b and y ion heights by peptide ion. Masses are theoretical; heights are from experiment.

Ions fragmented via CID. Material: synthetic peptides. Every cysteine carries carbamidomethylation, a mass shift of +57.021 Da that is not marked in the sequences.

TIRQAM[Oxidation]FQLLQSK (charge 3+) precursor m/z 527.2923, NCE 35
186.124 : 12 <b3^2>; 215.139 : 107 <b2>; 234.145 : 143 <y2>;
238.147 : 24 <y4^2>; 250.153 : 12 <b4^2>; 285.672 : 36 <b5^2>;
294.689 : 36 <y5^2>; 359.189 : 286 <b6^2>; 362.203 : 167 <y3>;
371.240 : 83 <b3>; 432.253 : 214 <y7^2>; 432.723 : 345 <b7^2>;
475.287 : 726 <y4>; 496.753 : 833 <b8^2>; 499.299 : 440 <b4>;
505.771 : 488 <y8^2>; 541.289 : 24 <y9^2>; 553.295 : 548 <b9^2>;
570.336 : 119 <b5>; 588.372 : 798 <y5>; 605.318 : 48 <y10^2>;
609.837 : 214 <b10^2>; 673.866 : 333 <b11^2>; 683.369 : 1000 <y11^2>;
716.430 : 262 <y6>; 717.371 : 476 <b6>; 739.911 : 36 <y12^2>;
863.499 : 321 <y7>; 864.440 : 214 <b7>; 992.498 : 24 <b8>;
1010.534 : 12 <y8>

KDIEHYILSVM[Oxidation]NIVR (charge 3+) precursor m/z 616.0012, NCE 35
175.119 : 20 <y1>; 243.632 : 40 <b4^2>; 244.129 : 50 <b2>;
274.187 : 160 <y2>; 312.161 : 40 <b5^2>; 324.679 : 60 <y5^2>;
357.213 : 30 <b3>; 374.213 : 170 <y6^2>; 387.271 : 50 <y3>;
393.693 : 260 <b6^2>; 417.729 : 130 <y7^2>; 450.235 : 800 <b7^2>;
474.271 : 260 <y8^2>; 486.256 : 70 <b4>; 501.314 : 320 <y4>;
506.777 : 640 <b8^2>; 530.813 : 100 <y9^2>; 550.293 : 300 <b9^2>;
599.827 : 470 <b10^2>; 623.315 : 230 <b5>; 648.350 : 810 <y5>;
673.345 : 230 <b11^2>; 680.874 : 90 <y11^2>; 730.366 : 80 <b12^2>;
745.395 : 30 <y12^2>; 747.418 : 370 <y6>; 786.378 : 390 <b6>;
801.937 : 120 <y13^2>; 834.450 : 1000 <y7>; 836.442 : 310 <b14^2>;
859.451 : 500 <y14^2>; 899.462 : 250 <b7>; 947.534 : 770 <y8>;
1012.546 : 150 <b8>; 1060.618 : 120 <y9>; 1099.578 : 50 <b9>;
1198.647 : 20 <b10>; 1223.682 : 20 <y10>

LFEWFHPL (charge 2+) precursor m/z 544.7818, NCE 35
229.155 : 50 <y2>; 261.160 : 410 <b2>; 366.214 : 110 <y3>;
390.202 : 180 <b3>; 414.706 : 40 <y6^2>; 479.235 : 90 <b7^2>;
488.240 : 110 <y7^2>; 513.282 : 290 <y4>; 576.282 : 120 <b4>;
699.361 : 400 <y5>; 723.350 : 70 <b5>; 828.404 : 1000 <y6>;
860.409 : 50 <b6>; 957.462 : 10 <b7>; 975.472 : 60 <y7>

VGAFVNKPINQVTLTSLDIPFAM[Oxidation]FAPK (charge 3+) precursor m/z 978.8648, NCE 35
315.203 : 20 <y3>; 375.203 : 20 <b4>; 462.271 : 20 <y4>;
463.777 : 20 <b9^2>; 474.271 : 30 <b5>; 519.278 : 20 <y9^2>;
588.314 : 10 <b6>; 609.307 : 30 <y5>; 676.850 : 30 <y12^2>;
680.344 : 10 <y6>; 716.409 : 50 <b7>; 727.373 : 30 <y13^2>;
741.427 : 40 <b14^2>; 783.915 : 120 <y14^2>; 813.462 : 10 <b8>;
827.412 : 260 <y7>; 835.467 : 60 <b16^2>; 883.974 : 180 <y16^2>;
892.009 : 80 <b17^2>; 924.465 : 1000 <y8>; 926.546 : 170 <b9>;
948.003 : 50 <y17^2>; 949.523 : 390 <b18^2>; 1006.065 : 440 <b19^2>;
1037.549 : 160 <y9>; 1040.589 : 20 <b10>; 1054.591 : 20 <b20^2>;
1110.093 : 20 <y20^2>; 1152.576 : 450 <y10>; 1163.644 : 40 <b22^2>;
1168.647 : 20 <b11>; 1231.162 : 10 <y22^2>; 1237.162 : 20 <b23^2>;
1265.660 : 210 <y11>; 1267.716 : 60 <b12>; 1310.696 : 70 <b24^2>;
1346.214 : 270 <b25^2>; 1352.692 : 110 <y12>; 1354.230 : 100 <y24^2>;
1368.763 : 10 <b13>; 1389.749 : 10 <y25^2>; 1453.740 : 50 <y13>;
1481.848 : 20 <b14>

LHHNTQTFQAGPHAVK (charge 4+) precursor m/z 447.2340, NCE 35
147.113 : 57 <y1>; 246.181 : 29 <y2>; 251.150 : 171 <b2>;
276.169 : 114 <y5^2>; 302.154 : 343 <b5^2>; 304.679 : 86 <y6^2>;
317.218 : 57 <y3>; 318.843 : 57 <y9^3>; 327.163 : 29 <b8^3>;
340.198 : 143 <y7^2>; 352.526 : 114 <y10^3>; 366.183 : 371 <b6^2>;
369.849 : 114 <b9^3>; 388.209 : 143 <b3>; 393.528 : 57 <b10^3>;
395.212 : 143 <y11^3>; 404.227 : 143 <y8^2>; 412.535 : 29 <b11^3>;
416.707 : 343 <b7^2>; 428.895 : 229 <y12^3>; 466.909 : 29 <y13^3>;
477.761 : 400 <y9^2>; 490.241 : 257 <b8^2>; 502.252 : 114 <b4>;
512.595 : 114 <y14^3>; 514.252 : 86 <b14^3>; 528.285 : 1000 <y10^2>;
547.274 : 257 <b15^3>; 551.330 : 229 <y5>; 554.270 : 200 <b9^2>;
558.282 : 114 <y15^3>; 589.789 : 86 <b10^2>; 592.315 : 314 <y11^2>;
603.300 : 57 <b5>; 608.352 : 171 <y6>; 618.299 : 57 <b11^2>;
679.389 : 257 <y7>; 807.447 : 86 <y8>